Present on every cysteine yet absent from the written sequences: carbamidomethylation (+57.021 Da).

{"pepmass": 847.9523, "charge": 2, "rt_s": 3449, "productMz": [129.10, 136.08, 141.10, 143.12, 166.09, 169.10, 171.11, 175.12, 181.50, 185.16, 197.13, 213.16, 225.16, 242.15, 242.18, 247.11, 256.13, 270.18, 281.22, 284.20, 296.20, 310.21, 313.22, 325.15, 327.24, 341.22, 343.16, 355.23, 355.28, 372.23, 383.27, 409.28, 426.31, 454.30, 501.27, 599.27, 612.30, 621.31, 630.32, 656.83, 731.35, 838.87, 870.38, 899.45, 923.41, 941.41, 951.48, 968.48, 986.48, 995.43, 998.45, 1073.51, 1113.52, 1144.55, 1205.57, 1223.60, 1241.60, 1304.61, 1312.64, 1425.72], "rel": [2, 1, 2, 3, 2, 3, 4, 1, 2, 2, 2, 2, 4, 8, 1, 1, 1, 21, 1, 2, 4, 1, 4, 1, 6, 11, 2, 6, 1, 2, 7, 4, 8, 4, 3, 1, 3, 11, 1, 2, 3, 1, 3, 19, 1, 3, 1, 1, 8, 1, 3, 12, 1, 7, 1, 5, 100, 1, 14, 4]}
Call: GLVLAPASSPATEEAGPK 99%
Modified residues: none
Chemical formula: C74H123N19O26
Calculated mass: 1693.8887 Da
Precursor mass error: +0.8 ppm
Share of listed intensity explained: 77%
From protein: PWWP domain-containing protein (TGME49_225890, S8EXH4)
Protein's organism: Toxoplasma gondii
Precursor neutral mass: 1693.890 Da
Ion assignments: y_4 = 372.23, y_5 = 501.27, y_6 = 630.32, y_7 = 731.35, y_9 = 899.45, y_10 = 986.48, y_11 = 1073.51, y_12 = 1144.55, y_13 = 1241.60, y_13²⁺ = 621.31, y_14 = 1312.64, y_14²⁺ = 656.83, y_15 = 1425.72, b_2 = 171.11, b_3 = 270.18, b_4 = 383.27, b_5 = 454.30, y_1-H2O = 129.10, y_6-H2O = 612.30, y_13-H2O = 1223.60, a_2 = 143.12, a_5 = 426.31, internal-AP-CO = 141.10, internal-AP = 169.10, internal-LV-CO = 185.16, internal-LV = 213.16, internal-PAS = 256.13, internal-VLA = 284.20, internal-PASS = 343.16, internal-PATEEA = 599.27

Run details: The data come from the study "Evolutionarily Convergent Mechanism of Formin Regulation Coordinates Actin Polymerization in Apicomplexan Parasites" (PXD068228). The biological source of the sample is Toxoplasma gondii ME49. Experimental condition: strain: ME49; extract: in-gel tryptic digest. The digesting enzyme was trypsin. Instrument: Orbitrap Eclipse.